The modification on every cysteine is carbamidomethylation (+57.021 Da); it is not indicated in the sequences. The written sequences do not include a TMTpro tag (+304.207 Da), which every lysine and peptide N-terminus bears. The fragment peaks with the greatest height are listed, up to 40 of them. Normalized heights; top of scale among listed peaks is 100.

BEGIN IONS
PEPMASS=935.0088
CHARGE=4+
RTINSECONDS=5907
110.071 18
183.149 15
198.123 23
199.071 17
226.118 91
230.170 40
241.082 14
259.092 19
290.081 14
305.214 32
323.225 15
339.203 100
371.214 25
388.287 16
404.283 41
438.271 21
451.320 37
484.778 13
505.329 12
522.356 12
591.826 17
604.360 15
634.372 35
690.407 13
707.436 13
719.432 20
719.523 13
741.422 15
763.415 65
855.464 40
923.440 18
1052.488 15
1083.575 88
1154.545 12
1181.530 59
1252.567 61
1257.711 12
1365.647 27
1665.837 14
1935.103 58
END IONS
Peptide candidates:
* VTEECEEAIPQLVPIGETPDKENVK [0.99]
Modifications: only the fixed ones
Calculated mass: 3736.0062 Da
Precursor error: -0.0 ppm
Matched intensity: 51%
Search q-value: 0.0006
Species: Mus musculus
Neutral mass: 3736.006 Da
Order taken from the database: P10-V13, P14-T18, P19-V24
Peak annotations:
305.214: intact tag
339.203: internal-IPQ
404.283: b1
438.271: internal-PQLV
451.320: y1
505.329: b2
634.372: b3
719.432: y7²⁺
763.415: b4
923.440: b5
1052.488: b6
1181.530: b7
1252.567: b8
1365.647: b9
1935.103: y12

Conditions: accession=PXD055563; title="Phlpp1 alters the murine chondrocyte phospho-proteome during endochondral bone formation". Derived from Mus musculus. Sample conditions: material: chondrocytes; extract: total protein (unenriched); fraction: 08. Digestion was done with trypsin. The peptides were measured on Orbitrap Fusion Lumos.